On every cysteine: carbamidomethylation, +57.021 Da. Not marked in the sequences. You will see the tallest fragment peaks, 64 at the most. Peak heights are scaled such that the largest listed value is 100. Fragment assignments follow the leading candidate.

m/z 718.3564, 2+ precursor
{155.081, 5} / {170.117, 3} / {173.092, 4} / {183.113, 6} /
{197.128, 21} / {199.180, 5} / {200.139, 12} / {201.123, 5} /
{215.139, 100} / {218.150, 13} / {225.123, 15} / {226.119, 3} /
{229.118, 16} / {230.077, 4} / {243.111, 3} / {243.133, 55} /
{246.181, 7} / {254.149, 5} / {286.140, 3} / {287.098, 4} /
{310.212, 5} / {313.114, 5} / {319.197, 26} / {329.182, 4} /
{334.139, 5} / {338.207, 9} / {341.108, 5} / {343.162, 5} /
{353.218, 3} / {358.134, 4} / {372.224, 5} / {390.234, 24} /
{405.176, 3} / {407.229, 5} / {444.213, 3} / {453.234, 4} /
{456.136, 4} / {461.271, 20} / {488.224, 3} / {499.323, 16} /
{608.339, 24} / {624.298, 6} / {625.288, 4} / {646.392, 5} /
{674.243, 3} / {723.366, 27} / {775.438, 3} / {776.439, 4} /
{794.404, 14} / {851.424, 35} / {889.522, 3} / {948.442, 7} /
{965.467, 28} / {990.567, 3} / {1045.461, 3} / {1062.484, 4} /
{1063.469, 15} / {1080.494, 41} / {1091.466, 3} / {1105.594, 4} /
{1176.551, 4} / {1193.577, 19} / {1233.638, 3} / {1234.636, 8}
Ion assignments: int. AT-18 (155.081) | int. AT (173.092) | y2-17 (201.123) | a2 (215.139) | y2 (218.150) | b2-18 (225.123) | int. LD (229.118) | int. DN (230.077) | int. NGA (243.111) | b2 (243.133) | int. DNG (287.098) | y3 (319.197) | int. ADF (334.139) | b3-18 (338.207) | int. LDN (343.162) | int. DNGA (358.134) | y4-18 (372.224) | y4 (390.234) | int. ADFA (405.176) | b4-18 (453.234) | y5 (461.271) | y6 (608.339) | b6-18 (624.298) | b6-17 (625.288) | y7 (723.366) | y8 (794.404) | y9 (851.424) | y10-17 (948.442) | y10 (965.467) | y11-18 (1062.484) | y11-17 (1063.469) | y11 (1080.494) | y12-17 (1176.551) | y12 (1193.577)
Peptide candidates:
1. ELLDNGADFAATAK (firm, 99%)
Mods: none | Elemental formula: C62H98N16O23 | Precursor error: -0.6 ppm | Matched intensity: 78% | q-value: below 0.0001 | Observed mass: 1434.698 Da | Residues whose order the peaks leave open: E1-L2, A13-K14
Probably co-isolated: AKEDTLEFPGVVK, charge 2, m/z 716.89; its peaks: b2 (200.139) | y2 (246.181) | b3 (329.182) | y5 (499.323) | y6 (646.392) | y7 (775.438) | y11 (1233.638)

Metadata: Species listed for the study: Alteromonas macleodii and Ruegeria pomeroyi DSS-3. Sample conditions: strain: DSS-3; material: cells; medium: acetate. Digest: trypsin. Mass spectrometer: Orbitrap Fusion.